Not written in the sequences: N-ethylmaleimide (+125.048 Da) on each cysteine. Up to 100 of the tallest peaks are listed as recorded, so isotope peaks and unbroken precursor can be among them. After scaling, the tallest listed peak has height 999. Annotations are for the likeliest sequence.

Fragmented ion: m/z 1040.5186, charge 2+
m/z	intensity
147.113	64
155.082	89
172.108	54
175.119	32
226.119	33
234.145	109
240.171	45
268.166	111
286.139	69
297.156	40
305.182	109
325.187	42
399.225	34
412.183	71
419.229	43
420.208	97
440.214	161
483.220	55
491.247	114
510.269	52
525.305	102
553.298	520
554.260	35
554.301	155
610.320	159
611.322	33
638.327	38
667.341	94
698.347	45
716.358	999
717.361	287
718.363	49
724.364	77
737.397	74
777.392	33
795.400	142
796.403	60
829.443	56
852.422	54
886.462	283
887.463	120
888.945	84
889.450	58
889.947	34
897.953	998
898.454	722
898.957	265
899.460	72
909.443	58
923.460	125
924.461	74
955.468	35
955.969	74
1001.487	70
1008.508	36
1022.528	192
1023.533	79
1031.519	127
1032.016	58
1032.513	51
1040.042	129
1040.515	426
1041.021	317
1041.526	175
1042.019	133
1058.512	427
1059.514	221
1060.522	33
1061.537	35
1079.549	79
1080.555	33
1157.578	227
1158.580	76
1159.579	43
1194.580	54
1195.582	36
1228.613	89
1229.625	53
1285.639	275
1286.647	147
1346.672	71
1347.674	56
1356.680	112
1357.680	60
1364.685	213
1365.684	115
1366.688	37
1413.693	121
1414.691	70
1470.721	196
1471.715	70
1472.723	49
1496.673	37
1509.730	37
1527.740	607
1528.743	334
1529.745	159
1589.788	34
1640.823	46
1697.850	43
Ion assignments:
147.11,y1 +K
234.15,y2 +S
305.18,y3 +A
420.21,y4 +D
491.25,y5 +A
716.36,y7 +PQ
829.44,y8 +L
886.46,y9 +G
1001.49,y10 +D
1058.51,y11 +G
1157.58,y12 +V
1228.61,y13 +A
1285.64,y14 +G
1356.68,y15 +A
1413.69,y16 +G
1470.72,y17 +G
1527.74,y18 +G
1640.82,y19 +I
1697.85,y20 +G
897.95,y21(2+) +P
955.47,y22(2+) +D
286.14,b3 +LGD
440.21,b5 +PG
553.30,b6 +I
610.32,b7 +G
667.34,b8 +G
724.36,b9 +G
795.40,b10 +A
852.42,b11 +G
923.46,b12 +A
1022.53,b13 +V
1079.55,b14 +G
1194.58,b15 +D
1364.69,b17 +GL
1589.79,b19 +PQ
698.35,y7-H2O
1509.73,y18-H2O
888.95,y21-H2O(2+)
777.39,b10-H2O
1061.54,b14-H2O
1346.67,b17-H2O
525.31,a6
1031.52,p-H2O(2+)
1040.52,p(2+)
155.08,PG internal
226.12,PQ internal
268.17,PGI internal
297.16,PQA internal
325.19,PGIG internal
412.18,PQAD internal
483.22,PQADA internal
554.30,b6 iso1
611.32,b7 iso1
717.36,y7 iso1
718.36,y7 iso2
796.40,b10 iso1
887.46,y9 iso1
889.45,y21-H2O(2+) iso1
889.95,y21-H2O(2+) iso2
898.45,y21(2+) iso1
898.96,y21(2+) iso2
899.46,y21(2+) iso3
924.46,b12 iso1
955.97,y22(2+) iso1
1023.53,b13 iso1
1032.02,p-H2O(2+) iso1
1032.51,p-H2O(2+) iso2
1041.02,p(2+) iso1
1041.53,p(2+) iso2
1042.02,p(2+) iso3
1059.51,y11 iso1
1060.52,y11 iso2
1080.56,b14 iso1
1158.58,y12 iso1
1159.58,y12 iso2
1195.58,b15 iso1
1229.63,y13 iso1
1286.65,y14 iso1
1347.67,b17-H2O iso1
1357.68,y15 iso1
1365.68,b17 iso1
1366.69,b17 iso2
1414.69,y16 iso1
1471.72,y17 iso1
1472.72,y17 iso2
1528.74,y18 iso1
1529.75,y18 iso2
Assignment: LGDPGIGGGAGAVGDGLPQADASK (very strong)
Formula: C87H142N26O33
Precursor error: -0.3 ppm
Matched intensity: 95%
Bonds covered: 21 of 23
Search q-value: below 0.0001

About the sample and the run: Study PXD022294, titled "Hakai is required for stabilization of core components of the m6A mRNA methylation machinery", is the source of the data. This sample is of Drosophila melanogaster origin. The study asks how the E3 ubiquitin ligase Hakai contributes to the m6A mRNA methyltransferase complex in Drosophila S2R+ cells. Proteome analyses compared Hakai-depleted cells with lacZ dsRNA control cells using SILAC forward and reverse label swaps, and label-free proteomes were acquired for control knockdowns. The sample: strain: S2R+; material: cells; genotype: control knockdown (lacZ dsRNA). Proteolysis was carried out with trypsin. Fragment spectra were generated by HCD and measured on Q Exactive Plus.